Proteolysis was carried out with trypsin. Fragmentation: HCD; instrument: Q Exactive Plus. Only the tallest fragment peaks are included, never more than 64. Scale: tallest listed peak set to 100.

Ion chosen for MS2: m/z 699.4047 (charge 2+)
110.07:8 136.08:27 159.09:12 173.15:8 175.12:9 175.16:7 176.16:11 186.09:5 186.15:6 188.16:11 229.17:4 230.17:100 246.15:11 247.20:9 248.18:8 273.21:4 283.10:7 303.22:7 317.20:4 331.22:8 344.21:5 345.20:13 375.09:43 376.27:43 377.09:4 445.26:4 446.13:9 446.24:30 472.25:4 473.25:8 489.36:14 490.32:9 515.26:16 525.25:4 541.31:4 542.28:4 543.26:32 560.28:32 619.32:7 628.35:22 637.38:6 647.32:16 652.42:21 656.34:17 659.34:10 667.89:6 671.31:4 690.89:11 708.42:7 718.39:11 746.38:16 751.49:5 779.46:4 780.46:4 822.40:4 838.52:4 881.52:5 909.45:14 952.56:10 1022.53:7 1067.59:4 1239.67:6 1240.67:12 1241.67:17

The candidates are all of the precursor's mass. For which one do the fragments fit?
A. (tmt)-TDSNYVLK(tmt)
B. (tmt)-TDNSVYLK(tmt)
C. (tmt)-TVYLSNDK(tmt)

Candidate B: (tmt)-TDNSVYLK(tmt). Matching the b and y ions to the spectrum gives 10 for A, 14 for B and 4 for C.

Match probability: 98%
Fragment matches:
136.08,immonium Y
230.17,intact tag
303.22,a(1)
331.22,b(1)
376.27,y(1)
446.24,b(2)
489.36,y(2)
542.28,b(3)-H2O
543.26,b(3)-NH3
560.28,b(3)
619.32,a(4)
647.32,b(4)
652.42,y(3)
690.89,parent-NH3++
718.39,a(5)
746.38,b(5)
751.49,y(4)
838.52,y(5)
909.45,b(6)
952.56,y(6)
1022.53,b(7)
1067.59,y(7)